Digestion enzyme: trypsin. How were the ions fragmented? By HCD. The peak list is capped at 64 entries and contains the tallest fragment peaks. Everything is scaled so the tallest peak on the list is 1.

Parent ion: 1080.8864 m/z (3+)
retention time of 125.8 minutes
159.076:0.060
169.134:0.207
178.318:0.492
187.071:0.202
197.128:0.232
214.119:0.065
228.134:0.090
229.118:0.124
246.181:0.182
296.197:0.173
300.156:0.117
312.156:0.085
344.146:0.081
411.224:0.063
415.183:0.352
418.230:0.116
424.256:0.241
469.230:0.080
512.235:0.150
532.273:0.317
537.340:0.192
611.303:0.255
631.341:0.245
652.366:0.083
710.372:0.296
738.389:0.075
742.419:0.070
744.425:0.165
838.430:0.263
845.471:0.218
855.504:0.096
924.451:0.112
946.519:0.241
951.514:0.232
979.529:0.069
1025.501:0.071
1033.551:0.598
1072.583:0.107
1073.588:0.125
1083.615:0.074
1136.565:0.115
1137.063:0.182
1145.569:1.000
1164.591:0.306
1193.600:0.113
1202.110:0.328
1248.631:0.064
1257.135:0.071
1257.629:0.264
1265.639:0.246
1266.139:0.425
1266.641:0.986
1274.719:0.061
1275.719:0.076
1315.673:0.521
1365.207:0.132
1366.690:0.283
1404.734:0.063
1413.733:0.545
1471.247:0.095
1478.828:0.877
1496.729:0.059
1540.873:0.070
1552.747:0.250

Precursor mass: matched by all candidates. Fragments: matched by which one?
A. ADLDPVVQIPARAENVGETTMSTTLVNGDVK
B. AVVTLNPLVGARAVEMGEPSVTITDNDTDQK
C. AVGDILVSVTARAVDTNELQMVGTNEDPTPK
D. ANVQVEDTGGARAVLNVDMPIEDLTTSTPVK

Selected: A, ADLDPVVQIPARAENVGETTMSTTLVNGDVK. Tally of matched b and y ions: 28 for A, 0 for B, 1 for C and 2 for D.

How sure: confident, 99%
Peak identities:
1145.569: y22++
1266.641: y24++ isotope
1033.551: y10
1413.733: y27++
1315.673: y25++
1266.139: y24++
415.183: b4
1202.110: y23++
532.273: y5
1164.591: y11
710.372: b7
1366.690: y13
1257.629: y24-NH3++
838.430: b8
611.303: b6
1552.747: y15
1265.639: y12
631.341: y6
946.519: y9
424.256: int PVVQ
951.514: b9
197.128: int PV
845.471: y8
169.134: int PV-CO
187.071: b2
537.340: int PVVQI
246.181: y2
1137.063: y22-NH3++
296.197: int PVV
744.425: y7
512.235: b5
1365.207: y26++
229.118: int DL
300.156: b3
418.230: y4
1136.565: y22-H2O++
1193.600: y23-NH3++
1471.247: y28++
228.134: int VQ
312.156: int DPV
344.146: int DLD
738.389: b14++
1257.135: y24-H2O++
214.119: int NV
1404.734: y27-H2O++
411.224: int DPVV
159.076: a2